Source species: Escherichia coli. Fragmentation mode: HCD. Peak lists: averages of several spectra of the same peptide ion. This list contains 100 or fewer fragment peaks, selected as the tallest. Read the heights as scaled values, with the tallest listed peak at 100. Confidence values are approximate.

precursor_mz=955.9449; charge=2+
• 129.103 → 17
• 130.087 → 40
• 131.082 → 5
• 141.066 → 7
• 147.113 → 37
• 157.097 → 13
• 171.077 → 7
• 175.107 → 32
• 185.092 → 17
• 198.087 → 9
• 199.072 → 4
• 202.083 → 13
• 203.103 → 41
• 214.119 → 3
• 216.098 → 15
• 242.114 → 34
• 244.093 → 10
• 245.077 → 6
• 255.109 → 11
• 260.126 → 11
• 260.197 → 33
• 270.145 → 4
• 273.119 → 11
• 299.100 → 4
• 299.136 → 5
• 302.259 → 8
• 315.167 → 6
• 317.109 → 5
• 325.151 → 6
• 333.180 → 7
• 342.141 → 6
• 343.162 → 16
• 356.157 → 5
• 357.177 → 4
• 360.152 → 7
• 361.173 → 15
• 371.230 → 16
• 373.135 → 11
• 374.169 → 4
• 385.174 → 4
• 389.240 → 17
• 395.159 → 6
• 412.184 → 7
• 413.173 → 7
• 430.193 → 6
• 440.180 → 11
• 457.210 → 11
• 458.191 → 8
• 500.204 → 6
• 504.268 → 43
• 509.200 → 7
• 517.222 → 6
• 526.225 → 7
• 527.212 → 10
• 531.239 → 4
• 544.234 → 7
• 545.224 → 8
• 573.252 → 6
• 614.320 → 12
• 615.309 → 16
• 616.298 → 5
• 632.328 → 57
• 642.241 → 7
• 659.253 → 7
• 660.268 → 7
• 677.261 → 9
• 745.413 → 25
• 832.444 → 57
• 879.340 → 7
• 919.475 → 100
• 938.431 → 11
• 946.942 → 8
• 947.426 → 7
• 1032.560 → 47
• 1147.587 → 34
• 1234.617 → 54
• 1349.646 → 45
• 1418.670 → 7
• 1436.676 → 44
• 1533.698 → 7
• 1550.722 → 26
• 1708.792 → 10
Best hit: TTGTNSDSDLSSIQDEIK
Estimated probability: 99%
Next best: none found
PTMs: none
Chemical formula: C76H127N21O36
Theoretical neutral mass: 1909.8753 Da
Matched intensity: 82%
Bond coverage: 16 of 17
Order taken from the database: none
Fragment annotation:
129.103,y1-H2O
130.087,y1-NH3
147.113,y1
175.107,a2
185.092,b2-H2O
198.087,int TN-H2O
202.083,int NS
203.103,b2
216.098,int TN
242.114,b3-H2O
244.093,int QD
245.077,int DE
255.109,int GTN-H2O
260.126,b3
260.197,y2
273.119,int GTN
299.100,int NSD-H2O
317.109,int NSD
333.180,a4
343.162,b4-H2O
357.177,int IQD
360.152,int GTNS
361.173,b4
371.230,y3-H2O
373.135,int QDE
374.169,int TGTN
389.240,y3
457.210,b5-H2O
458.191,b5-NH3
504.268,y4
544.234,b6-H2O
545.224,b6-NH3
614.320,y5-H2O
632.328,y5
745.413,y6
832.444,y7
879.340,b9
919.475,y8
946.942,precursor-H2O++
947.426,precursor-NH3++
1032.560,y9
1147.587,y10
1234.617,y11
1349.646,y12
1418.670,y13-H2O
1436.676,y13
1533.698,y14-NH3
1550.722,y14
1708.792,y16